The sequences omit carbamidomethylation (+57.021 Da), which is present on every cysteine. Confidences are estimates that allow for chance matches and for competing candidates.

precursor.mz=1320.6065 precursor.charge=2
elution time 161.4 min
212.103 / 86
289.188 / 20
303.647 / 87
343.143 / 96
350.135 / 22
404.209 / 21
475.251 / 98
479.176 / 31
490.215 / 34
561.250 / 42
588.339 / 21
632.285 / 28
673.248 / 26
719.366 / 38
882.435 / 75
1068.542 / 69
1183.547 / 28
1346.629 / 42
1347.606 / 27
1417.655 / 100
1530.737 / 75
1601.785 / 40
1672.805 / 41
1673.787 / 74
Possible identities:
1. YGEEPNMFAALAYDSVYMIADAAK, probability 0.99
Modified residues: none; Molecular formula: C119H174N26O38S2; Share of listed intensity explained: 82%; Bonds covered: 15 of 23; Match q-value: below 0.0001; From protein: ABC transporter substrate-binding protein (IGS65_000420, A0AAX1K2I9); Position in protein: 311-334; Protein's organism: Streptococcus mutans; Precursor neutral mass: 2639.198 Da
Fragment ions: internal PN 212.103, y(3)+ 289.188, internal PNM 343.143, b(3)+ 350.135, y(4)+ 404.209, y(5)+ 475.251, b(4)+ 479.176, internal PNMFA 561.250, y(6)+ 588.339, internal PNMFAA 632.285, b(6)-NH3+ 673.248, y(7)+ 719.366, y(8)+ 882.435, y(10)+ 1068.542, y(11)+ 1183.547, y(12)+ 1346.629, y(13)+ 1417.655, y(14)+ 1530.737, y(15)+ 1601.785, y(16)+ 1672.805

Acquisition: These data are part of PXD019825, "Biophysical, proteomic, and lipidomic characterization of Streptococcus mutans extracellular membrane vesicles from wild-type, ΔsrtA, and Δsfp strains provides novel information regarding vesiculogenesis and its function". The sample derives from Streptococcus mutans serotype C. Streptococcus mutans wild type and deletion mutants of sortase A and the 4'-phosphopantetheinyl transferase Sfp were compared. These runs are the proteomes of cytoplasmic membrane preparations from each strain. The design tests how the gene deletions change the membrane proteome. Conditions of this sample: material: cytoplasmic membrane; medium: Terleckyj defined medium; genotype: sfp deletion. The protein sample was treated with trypsin for digestion. Measured on Q Exactive HF.